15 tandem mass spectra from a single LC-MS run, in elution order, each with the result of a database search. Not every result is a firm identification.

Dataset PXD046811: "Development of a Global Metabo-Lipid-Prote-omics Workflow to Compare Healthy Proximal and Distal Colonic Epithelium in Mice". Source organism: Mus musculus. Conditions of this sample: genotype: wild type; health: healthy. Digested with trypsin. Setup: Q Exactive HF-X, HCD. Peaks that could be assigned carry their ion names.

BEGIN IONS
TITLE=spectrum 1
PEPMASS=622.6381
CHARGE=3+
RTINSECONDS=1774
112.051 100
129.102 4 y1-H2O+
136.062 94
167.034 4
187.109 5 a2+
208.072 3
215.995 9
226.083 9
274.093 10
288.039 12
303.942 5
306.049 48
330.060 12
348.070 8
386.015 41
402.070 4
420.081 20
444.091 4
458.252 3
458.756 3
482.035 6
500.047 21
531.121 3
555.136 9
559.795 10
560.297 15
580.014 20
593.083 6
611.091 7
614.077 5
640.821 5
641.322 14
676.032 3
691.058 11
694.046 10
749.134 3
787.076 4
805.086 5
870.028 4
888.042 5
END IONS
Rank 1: DVASATPEKAENPAGHGSK
ID confidence: 0.50
Alternative assignments: TVIGC[Carbamidomethyl]SGFHGDC[Carbamidomethyl]LTLTK - 0.10; anything else - 0.40
The fragments do not clearly separate these candidates.

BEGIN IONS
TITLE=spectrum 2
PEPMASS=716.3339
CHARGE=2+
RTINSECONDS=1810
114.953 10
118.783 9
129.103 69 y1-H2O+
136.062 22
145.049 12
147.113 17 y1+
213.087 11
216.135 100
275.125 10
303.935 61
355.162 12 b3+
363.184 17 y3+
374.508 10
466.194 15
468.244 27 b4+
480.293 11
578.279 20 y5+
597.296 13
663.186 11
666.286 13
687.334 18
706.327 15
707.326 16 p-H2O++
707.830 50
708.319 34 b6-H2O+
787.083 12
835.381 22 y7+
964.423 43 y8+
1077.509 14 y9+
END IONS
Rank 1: [Gln->pyro-Glu]-QDKIEEQSQSEK
ID confidence: 0.99
Alternative assignments: none

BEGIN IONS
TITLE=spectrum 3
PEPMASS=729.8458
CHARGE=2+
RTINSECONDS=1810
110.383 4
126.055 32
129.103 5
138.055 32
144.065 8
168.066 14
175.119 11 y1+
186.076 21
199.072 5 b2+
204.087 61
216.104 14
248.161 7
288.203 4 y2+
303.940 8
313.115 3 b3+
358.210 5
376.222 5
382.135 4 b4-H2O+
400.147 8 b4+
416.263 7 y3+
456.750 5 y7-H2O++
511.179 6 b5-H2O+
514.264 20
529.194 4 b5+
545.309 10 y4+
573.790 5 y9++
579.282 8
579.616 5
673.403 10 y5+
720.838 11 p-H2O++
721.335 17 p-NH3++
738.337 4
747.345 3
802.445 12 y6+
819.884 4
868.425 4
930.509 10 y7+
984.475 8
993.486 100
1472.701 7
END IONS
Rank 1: [Gln->pyro-Glu]-QSNSEQEKEQLR
ID confidence: 0.99
Alternative assignments: none

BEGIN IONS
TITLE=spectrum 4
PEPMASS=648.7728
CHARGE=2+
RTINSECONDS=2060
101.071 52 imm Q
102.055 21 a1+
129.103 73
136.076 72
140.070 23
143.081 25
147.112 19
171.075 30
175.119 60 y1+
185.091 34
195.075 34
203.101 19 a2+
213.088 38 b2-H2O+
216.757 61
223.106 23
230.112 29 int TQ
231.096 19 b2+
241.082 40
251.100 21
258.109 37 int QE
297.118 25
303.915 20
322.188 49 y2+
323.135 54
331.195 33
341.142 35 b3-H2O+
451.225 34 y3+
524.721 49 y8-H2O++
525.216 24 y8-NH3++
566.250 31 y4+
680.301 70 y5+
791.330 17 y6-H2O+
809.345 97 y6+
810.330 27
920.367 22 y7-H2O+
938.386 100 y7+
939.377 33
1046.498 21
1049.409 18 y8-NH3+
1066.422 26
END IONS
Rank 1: ETQEENDEFR
ID confidence: 0.99
Alternative assignments: none

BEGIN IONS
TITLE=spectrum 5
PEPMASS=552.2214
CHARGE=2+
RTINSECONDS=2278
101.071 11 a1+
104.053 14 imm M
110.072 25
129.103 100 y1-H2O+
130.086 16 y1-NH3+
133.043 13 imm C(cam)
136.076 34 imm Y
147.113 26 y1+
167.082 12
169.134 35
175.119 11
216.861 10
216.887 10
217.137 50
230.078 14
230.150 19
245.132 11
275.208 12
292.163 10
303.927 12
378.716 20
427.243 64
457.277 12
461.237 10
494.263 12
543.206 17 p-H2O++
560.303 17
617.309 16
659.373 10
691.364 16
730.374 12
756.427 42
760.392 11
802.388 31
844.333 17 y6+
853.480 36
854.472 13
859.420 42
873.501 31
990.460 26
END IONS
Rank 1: QMYQDC[Carbamidomethyl]MK
ID confidence: 0.90
Alternative assignments: none

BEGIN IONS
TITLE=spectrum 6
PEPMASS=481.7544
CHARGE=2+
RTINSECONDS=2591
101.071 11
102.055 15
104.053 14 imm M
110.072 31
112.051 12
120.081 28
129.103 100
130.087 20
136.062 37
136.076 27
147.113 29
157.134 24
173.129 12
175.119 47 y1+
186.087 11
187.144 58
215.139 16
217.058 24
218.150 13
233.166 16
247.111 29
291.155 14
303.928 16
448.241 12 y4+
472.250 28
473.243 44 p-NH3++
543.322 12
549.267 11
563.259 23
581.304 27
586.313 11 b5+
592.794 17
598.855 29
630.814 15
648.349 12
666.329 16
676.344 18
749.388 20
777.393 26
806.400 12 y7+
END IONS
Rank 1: RNLMAMAR
ID confidence: 0.90
Alternative assignments: none

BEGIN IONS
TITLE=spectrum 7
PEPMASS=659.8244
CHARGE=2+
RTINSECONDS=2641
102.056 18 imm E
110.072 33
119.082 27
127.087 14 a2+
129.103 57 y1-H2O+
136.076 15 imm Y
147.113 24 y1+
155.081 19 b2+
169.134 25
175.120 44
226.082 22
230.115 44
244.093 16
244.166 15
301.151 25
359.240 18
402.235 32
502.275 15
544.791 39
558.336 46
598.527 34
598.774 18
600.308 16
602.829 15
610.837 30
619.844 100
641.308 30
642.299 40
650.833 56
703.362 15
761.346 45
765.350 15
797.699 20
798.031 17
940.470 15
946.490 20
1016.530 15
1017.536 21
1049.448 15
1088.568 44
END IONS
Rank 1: GPAGSIEQGPYDK
ID confidence: 0.55
Alternative assignments: anything else - 0.45

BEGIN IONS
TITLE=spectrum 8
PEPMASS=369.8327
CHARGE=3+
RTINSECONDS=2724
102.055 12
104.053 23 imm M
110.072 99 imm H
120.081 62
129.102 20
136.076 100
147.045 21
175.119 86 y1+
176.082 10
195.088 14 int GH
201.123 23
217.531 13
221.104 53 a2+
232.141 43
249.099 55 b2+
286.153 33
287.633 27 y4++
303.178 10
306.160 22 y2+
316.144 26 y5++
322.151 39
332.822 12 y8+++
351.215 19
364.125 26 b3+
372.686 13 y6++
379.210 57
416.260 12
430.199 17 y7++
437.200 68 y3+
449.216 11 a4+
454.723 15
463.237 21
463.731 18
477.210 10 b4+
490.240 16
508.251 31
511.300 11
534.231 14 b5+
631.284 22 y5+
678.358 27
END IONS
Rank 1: [Gln->pyro-Glu]-QHDLGHMMR
ID confidence: 0.99
Alternative assignments: none

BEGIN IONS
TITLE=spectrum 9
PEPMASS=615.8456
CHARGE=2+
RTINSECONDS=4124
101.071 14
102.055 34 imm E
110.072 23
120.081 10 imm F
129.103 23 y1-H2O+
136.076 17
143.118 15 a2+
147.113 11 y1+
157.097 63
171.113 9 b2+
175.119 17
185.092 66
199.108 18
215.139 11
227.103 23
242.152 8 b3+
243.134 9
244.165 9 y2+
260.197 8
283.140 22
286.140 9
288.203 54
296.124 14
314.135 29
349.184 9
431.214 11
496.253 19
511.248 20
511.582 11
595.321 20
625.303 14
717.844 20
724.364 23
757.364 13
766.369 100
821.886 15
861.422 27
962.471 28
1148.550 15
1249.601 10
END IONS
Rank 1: GIAFEDVRVPK
ID confidence: 0.90
Alternative assignments: none
Likely also present: SPEPGQTWTHEVFSSR [z=3] - y1+ 175.12, b2+ 185.09, b3+ 314.14, y3+ 349.18, y4+ 496.25, y5+ 595.32, y6+ 724.36, y7+ 861.42, y8+ 962.47, y9+ 1148.55, y10+ 1249.60

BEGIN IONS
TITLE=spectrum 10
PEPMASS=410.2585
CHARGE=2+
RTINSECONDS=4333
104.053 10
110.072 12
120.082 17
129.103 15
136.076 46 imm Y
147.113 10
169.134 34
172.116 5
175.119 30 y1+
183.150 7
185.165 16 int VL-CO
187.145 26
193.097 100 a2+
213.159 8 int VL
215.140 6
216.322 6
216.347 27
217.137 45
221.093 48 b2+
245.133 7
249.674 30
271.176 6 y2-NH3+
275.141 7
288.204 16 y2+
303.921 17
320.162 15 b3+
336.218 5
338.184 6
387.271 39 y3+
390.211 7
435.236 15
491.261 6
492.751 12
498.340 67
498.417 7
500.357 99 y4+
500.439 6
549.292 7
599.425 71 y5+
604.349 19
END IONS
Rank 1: GYVLVLR
ID confidence: 0.99
Alternative assignments: none

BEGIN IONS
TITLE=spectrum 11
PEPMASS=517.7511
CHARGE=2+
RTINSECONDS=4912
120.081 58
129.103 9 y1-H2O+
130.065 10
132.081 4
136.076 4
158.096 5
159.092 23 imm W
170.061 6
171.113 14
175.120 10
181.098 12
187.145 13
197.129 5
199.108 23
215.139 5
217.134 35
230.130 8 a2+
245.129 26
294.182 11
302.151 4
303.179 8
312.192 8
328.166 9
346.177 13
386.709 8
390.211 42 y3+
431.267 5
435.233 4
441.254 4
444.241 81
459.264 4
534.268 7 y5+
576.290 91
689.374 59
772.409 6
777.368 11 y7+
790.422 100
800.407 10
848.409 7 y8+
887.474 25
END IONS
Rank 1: WAGWGSWGK
ID confidence: 0.90
Alternative assignments: none

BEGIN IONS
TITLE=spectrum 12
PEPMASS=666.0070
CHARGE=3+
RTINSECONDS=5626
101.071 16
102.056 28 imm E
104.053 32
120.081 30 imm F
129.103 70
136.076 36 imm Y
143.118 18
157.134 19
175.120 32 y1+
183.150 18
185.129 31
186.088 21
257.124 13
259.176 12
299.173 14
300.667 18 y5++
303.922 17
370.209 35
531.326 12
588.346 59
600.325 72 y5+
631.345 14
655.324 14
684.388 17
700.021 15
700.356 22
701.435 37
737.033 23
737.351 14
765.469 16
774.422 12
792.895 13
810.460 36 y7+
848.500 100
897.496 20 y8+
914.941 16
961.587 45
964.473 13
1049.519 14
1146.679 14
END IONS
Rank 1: YKGPDFEYVSPIPAWAR
ID confidence: 0.90
Alternative assignments: none
Likely also present: LAGQIFLGGSIVR [z=2] - b2+ 185.13, b4+ 370.21, y5+ 531.33, y6+ 588.35, y7+ 701.44, y8+ 848.50, y9+ 961.59

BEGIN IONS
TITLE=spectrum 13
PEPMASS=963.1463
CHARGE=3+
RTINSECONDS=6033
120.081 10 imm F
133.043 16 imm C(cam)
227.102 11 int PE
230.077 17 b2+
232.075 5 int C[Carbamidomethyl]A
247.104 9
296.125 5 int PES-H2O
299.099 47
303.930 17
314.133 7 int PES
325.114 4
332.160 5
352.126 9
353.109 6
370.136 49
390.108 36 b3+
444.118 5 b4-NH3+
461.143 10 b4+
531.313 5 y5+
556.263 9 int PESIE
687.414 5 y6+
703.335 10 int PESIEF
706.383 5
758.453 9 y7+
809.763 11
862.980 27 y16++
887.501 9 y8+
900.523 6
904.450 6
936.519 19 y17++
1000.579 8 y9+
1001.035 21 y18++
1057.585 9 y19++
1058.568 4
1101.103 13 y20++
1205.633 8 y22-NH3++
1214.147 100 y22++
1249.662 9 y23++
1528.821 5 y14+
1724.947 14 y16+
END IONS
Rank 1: DNC[Carbamidomethyl]APESIEFPVSEAQILEARPLSSK
ID confidence: 0.99
Alternative assignments: none

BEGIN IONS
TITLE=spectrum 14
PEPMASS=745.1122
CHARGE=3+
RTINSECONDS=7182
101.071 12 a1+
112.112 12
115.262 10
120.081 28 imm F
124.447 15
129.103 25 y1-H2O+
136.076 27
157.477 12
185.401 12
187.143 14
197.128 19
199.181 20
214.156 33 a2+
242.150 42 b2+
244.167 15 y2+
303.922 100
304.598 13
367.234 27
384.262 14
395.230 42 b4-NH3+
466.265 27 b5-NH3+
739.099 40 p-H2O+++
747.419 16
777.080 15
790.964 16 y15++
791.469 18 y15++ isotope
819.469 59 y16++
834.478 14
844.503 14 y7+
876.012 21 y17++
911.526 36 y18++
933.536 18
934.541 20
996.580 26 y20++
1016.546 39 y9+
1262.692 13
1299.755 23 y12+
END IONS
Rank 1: QLGLALGPALGLLGDSFRPLPK
ID confidence: 0.90
Alternative assignments: none

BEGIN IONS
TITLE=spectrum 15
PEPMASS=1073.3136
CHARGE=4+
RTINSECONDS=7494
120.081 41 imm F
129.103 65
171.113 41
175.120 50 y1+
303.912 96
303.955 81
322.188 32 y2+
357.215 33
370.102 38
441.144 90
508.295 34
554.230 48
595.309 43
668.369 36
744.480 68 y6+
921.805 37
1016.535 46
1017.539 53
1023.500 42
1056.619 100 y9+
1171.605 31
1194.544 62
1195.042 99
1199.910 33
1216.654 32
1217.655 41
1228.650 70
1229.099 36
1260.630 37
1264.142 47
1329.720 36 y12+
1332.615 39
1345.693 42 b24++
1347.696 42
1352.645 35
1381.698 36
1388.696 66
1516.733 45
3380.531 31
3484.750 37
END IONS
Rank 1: LKPEGLHQLLAGFEDKSAYALC[Carbamidomethyl]TFALSTGDPSQPVLLFR
ID confidence: 0.60
Alternative assignments: anything else - 0.40